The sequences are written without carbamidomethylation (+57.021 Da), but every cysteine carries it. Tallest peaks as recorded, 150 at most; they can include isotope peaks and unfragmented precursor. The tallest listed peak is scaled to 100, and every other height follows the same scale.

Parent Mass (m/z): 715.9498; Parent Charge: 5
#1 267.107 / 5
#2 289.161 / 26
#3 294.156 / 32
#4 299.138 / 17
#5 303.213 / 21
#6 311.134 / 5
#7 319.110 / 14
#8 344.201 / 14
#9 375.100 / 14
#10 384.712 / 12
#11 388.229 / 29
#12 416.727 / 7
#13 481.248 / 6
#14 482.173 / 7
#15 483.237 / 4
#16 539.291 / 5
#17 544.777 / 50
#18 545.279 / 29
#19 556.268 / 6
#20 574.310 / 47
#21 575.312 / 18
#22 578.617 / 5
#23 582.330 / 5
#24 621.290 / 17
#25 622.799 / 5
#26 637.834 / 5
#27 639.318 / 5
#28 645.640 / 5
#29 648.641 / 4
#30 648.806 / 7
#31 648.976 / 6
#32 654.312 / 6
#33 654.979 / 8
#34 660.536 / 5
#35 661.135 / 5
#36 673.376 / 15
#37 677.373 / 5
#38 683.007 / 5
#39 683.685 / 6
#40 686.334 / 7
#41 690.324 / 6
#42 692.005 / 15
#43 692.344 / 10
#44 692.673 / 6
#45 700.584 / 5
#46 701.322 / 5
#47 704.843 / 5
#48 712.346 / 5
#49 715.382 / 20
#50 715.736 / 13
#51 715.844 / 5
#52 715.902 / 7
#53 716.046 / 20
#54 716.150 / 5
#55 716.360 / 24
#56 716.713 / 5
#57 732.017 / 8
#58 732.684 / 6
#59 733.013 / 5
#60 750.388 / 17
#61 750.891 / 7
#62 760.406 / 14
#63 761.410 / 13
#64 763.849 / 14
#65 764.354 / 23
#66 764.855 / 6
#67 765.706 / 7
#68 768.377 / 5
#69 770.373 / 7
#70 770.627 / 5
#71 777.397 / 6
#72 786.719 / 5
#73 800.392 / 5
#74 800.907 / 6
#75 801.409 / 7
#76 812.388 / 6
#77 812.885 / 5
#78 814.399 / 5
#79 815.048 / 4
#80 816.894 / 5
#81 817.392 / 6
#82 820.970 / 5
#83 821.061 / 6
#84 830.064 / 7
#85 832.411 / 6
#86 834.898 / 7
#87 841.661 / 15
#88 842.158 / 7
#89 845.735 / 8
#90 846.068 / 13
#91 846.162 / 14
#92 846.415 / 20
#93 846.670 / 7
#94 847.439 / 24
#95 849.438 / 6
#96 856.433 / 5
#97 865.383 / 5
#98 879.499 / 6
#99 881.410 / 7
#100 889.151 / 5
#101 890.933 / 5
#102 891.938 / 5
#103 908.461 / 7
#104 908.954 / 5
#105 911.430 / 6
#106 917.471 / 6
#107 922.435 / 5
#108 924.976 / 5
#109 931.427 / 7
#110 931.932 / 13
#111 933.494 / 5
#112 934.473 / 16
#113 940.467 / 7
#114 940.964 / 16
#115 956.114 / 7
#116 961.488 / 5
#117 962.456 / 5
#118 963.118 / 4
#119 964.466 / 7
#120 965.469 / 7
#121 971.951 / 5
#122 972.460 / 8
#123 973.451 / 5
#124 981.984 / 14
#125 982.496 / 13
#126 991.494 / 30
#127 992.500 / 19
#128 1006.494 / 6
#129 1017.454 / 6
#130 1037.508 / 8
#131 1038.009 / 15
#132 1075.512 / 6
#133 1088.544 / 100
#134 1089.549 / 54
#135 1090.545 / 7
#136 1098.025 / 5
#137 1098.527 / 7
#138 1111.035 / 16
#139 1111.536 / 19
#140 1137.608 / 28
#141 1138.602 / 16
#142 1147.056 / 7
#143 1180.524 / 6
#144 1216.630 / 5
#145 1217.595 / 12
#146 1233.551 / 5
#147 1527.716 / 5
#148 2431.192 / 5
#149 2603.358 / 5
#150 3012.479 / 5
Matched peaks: 289.161 [y(3)+ +GGR], 388.229 [y(4)+ +V], 574.310 [y(5)+ +W], 673.376 [y(6)+ +V], 760.406 [y(7)+ +S], 847.439 [y(8)+ +S], 934.473 [y(9)+ +S], 991.494 [y(10)+ +G], 1088.544 [y(11)+ +P], 544.777 [y(11)++], 1217.595 [y(12)+ +E], 683.685 [y(19)+++], 1075.512 [y(29)+++], 294.156 [b(3)+ +GHV], 849.438 [b(8)+], 964.466 [b(9)+ +D], 556.268 [b(10)++ +F], 648.806 [b(12)++ +GQ], 763.849 [b(14)++ +TE], 812.388 [b(15)++ +P], 931.427 [b(17)++ +HT], 621.290 [b(17)+++], 654.312 [b(18)+++ +V], 1037.508 [b(19)++ +L], 692.005 [b(19)+++], 1111.035 [b(20)++ +F], 786.719 [b(21)+++ +H], 832.411 [b(8)-NH3+], 690.324 [b(13)-H2O++], 922.435 [b(17)-H2O++], 971.951 [b(18)-H2O++], 972.460 [b(18)-NH3++], 712.346 [precursor-NH3^5], 267.107 [internal HE], 545.279 [y(11)++ iso1], 575.312 [y(5)+ iso1], 692.344 [b(19)+++ iso1], 692.673 [b(19)+++ iso2], 761.410 [y(7)+ iso1], 764.354 [b(14)++ iso1], 764.855 [b(14)++ iso2], 812.885 [b(15)++ iso1], 931.932 [b(17)++ iso1], 965.469 [b(9)+ iso1], 992.500 [y(10)+ iso1], 1038.009 [b(19)++ iso1], 1089.549 [y(11)+ iso1], 1090.545 [y(11)+ iso2], 1111.536 [b(20)++ iso1]
Top hit: GHVGQDRVDFGQTEPHTVLFHEPGSSSVWVGGR via the M+1 peak
Estimated confidence: 90%
Modifications: none
Elemental formula: C157H232N48O49
Calculated monoisotopic mass: 3573.7138 Da
Explained intensity: 50%
Bond coverage: 22 of 32
Protein's organism: Homo sapiens
Measured neutral mass: 3574.713 Da (M+1 peak)
Stretches of unproven order: G1-V3, Q5-V8, G11-Q12, T13-E14, H16-T17, G31-R33

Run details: The sample was taken from Homo sapiens. Conditioned medium (secretome) from SILAC-labelled POPX2-knockdown and control MDA-MB-231 cells, mixed, fractionated into 10 fractions, digested and analysed by LC-MS/MS on a Q Exactive. Sample details: strain: MDA-MB-231; material: conditioned medium (secretome); method: SILAC, Q Exactive. Digestion: trypsin. Dissociation method: HCD.